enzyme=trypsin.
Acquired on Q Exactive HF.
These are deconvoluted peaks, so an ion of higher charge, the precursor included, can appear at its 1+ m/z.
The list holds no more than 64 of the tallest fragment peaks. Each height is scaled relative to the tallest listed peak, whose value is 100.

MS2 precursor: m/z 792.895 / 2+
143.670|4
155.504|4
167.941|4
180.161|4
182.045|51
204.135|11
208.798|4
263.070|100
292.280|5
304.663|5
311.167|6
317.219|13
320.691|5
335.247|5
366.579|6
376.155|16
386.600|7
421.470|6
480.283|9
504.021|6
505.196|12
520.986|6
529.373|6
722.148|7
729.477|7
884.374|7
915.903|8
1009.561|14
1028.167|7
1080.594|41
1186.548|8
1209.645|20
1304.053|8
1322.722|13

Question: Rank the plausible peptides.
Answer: DM(ox)LEASILDTYLGK
Match confidence: 0.99
Competing matches: none

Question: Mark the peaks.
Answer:
204.135	y2
263.070	b2
317.219	y3
376.155	b3
480.283	y4
505.196	b4
1009.561	y9
1080.594	y10
1209.645	y11
1322.722	y12

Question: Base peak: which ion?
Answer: The ion b2 accounts for m/z 263.070: the first 2 residues (DM), charge 1+.

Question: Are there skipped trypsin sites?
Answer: No, none.

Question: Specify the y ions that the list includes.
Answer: y2, y3, y4, y9, y10, y11 and y12.

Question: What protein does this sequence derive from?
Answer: T-complex protein 1 subunit theta (Cct8, P42932), residues 491 to 504 (not unique: other genes encoding it, 1).